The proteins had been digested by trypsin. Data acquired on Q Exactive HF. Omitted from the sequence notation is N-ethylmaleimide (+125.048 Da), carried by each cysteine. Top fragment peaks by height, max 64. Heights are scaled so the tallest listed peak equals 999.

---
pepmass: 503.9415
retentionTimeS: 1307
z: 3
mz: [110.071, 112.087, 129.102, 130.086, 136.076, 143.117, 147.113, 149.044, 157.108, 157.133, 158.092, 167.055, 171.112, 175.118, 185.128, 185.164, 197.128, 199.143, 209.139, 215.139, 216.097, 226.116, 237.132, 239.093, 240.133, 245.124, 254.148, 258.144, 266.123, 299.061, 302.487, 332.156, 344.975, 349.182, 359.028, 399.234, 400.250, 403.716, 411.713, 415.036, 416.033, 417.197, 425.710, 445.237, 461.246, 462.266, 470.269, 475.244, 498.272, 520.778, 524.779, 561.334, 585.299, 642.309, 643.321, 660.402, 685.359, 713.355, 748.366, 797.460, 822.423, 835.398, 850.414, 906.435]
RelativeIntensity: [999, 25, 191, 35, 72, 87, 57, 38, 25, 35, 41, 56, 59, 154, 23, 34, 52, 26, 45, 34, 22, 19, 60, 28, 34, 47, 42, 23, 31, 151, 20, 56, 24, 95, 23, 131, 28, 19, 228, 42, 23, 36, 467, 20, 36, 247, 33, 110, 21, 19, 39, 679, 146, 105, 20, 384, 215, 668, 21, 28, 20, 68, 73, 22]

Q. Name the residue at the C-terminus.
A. Arginine (R)

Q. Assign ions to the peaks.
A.
m/z 110.071: imm(H)
m/z 112.087: imm(R-NH3)
m/z 157.108: y1-H2O
m/z 157.133: internal-LA-CO
m/z 158.092: y1-NH3
m/z 175.118: y1
m/z 185.128: internal-LA
m/z 199.143: internal-VV
m/z 209.139: internal-HV-CO
m/z 237.132: internal-HV
m/z 245.124: y2-NH3
m/z 266.123: internal-GAH
m/z 332.156: y3-NH3
m/z 349.182: y3
m/z 399.234: y7++
m/z 417.197: b8-NH3++
m/z 425.710: b8++
m/z 445.237: y4-NH3
m/z 462.266: y4
m/z 470.269: b4
m/z 475.244: b9++
m/z 520.778: y10++
m/z 524.779: b10++
m/z 561.334: y5
m/z 585.299: b5
m/z 660.402: y6
m/z 685.359: a7
m/z 713.355: b7
m/z 797.460: y7
m/z 822.423: a8
m/z 850.414: b8

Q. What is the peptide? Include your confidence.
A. RLAEDGAHVVISSR, secure, 99%

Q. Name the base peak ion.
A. The identity of the m/z 110.071 peak is imm(H): the immonium ion of histidine.

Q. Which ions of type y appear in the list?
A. y1, y3, y4, y5, y6, y7 and y10.

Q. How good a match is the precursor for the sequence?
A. The calculated m/z equals 503.9426; accordingly, the error equals -2.2 ppm.

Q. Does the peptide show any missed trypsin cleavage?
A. 1, C-terminal to R1.